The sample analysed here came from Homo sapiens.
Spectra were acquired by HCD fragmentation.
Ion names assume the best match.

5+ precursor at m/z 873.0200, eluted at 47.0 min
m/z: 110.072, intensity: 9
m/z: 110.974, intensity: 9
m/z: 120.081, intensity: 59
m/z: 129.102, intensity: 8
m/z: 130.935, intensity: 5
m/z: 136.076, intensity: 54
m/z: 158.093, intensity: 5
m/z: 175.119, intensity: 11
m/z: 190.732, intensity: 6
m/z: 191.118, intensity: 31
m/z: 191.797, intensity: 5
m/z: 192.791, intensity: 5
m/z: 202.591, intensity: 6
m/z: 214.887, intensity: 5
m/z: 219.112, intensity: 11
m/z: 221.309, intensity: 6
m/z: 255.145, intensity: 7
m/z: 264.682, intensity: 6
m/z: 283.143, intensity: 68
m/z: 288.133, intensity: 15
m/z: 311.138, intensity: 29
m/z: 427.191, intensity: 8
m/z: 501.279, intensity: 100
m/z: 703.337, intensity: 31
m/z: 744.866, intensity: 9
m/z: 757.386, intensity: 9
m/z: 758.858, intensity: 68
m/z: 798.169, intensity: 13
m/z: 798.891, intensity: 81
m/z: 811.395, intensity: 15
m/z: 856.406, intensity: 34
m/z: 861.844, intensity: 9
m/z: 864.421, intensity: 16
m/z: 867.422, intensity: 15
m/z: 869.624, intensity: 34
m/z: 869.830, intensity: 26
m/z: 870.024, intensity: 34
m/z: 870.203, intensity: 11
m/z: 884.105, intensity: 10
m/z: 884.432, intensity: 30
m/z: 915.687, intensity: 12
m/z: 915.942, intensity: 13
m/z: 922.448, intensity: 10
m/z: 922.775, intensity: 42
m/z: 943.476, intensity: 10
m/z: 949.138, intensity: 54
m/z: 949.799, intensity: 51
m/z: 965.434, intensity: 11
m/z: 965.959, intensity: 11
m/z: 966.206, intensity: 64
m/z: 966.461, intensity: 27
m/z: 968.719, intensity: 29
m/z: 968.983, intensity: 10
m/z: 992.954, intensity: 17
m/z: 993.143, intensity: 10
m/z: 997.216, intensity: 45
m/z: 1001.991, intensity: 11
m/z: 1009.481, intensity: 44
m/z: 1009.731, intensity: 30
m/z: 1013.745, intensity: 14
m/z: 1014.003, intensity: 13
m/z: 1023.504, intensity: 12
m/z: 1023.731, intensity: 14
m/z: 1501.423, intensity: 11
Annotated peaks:
501.279  y5+
798.891  y14++
283.143  a2+
758.858  b13++
120.081  imm. F
949.138  y25+++
136.076  imm. Y
869.624  parent-NH3^5
870.024  parent-NH3^5 13C2
856.406  y15++
703.337  y7+
884.432  b23+++ 13C
311.138  b2+
869.830  parent-NH3^5 13C
175.119  y1+
965.434  y9+
922.448  b24+++
884.105  b23+++
255.145  y2-NH3+
158.093  y1-NH3+
Leading candidate: YFYTAMSRPGRGEPRFISVGYVDDTQFVRFDSDAASPR
Confidence in the match: 60%
Also possible: none
Neutral mass: 4360.064 Da